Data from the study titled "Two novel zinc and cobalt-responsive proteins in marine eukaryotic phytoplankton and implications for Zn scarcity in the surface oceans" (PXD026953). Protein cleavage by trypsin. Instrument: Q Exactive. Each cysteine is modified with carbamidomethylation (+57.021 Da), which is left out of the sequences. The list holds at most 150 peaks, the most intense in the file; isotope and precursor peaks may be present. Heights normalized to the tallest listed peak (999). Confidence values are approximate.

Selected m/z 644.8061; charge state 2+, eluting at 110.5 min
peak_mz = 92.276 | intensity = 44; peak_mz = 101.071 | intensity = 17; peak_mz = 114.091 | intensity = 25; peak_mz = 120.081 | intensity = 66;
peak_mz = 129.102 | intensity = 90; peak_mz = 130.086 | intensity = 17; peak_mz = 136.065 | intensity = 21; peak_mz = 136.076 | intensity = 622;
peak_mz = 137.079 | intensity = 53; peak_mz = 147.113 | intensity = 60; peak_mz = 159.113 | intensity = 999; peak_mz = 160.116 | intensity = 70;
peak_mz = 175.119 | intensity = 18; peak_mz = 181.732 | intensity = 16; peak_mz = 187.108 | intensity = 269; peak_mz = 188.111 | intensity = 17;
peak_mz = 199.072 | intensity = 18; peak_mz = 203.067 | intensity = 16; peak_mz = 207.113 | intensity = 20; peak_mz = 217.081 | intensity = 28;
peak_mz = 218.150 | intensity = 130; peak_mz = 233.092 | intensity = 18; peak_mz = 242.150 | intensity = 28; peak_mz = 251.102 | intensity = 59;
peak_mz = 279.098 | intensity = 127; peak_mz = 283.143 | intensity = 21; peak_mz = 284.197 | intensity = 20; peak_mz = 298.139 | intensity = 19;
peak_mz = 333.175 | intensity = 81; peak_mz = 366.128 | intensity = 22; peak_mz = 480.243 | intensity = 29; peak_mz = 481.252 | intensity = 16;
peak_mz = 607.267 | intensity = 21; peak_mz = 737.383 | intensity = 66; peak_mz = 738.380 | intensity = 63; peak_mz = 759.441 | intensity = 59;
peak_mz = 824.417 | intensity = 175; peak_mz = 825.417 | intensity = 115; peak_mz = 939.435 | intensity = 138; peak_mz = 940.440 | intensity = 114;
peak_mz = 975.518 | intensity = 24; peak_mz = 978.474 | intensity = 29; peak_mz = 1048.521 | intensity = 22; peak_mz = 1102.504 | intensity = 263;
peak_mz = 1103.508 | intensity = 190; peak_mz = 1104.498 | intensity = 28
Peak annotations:
| m/z | ion |
|---|---|
| 147.11 | y1 |
| 218.15 | y2 |
| 333.18 | y3 |
| 480.24 | y4 |
| 737.38 | y7 |
| 824.42 | y8 |
| 939.44 | y9 |
| 1102.50 | y10 |
| 187.11 | b2 |
| 129.10 | y1-18 |
| 130.09 | y1-17 |
| 159.11 | a2 |
| 203.07 | int. DS |
| 251.10 | int. YD-28 |
| 279.10 | int. YD |
| 366.13 | int. YDS |
| 120.08 | imm. F |
| 136.08 | imm. Y |
| 137.08 | imm. Y+i |
| 160.12 | a2+i |
| 188.11 | b2+i |
| 738.38 | y7+i |
| 825.42 | y8+i |
| 940.44 | y9+i |
| 1103.51 | y10+i |
Interpretation: SVYDSGSLFDAK
Confidence in the match: 99%
Modified residues: none | Precursor error: -0.5 ppm | Bond coverage: 8 of 11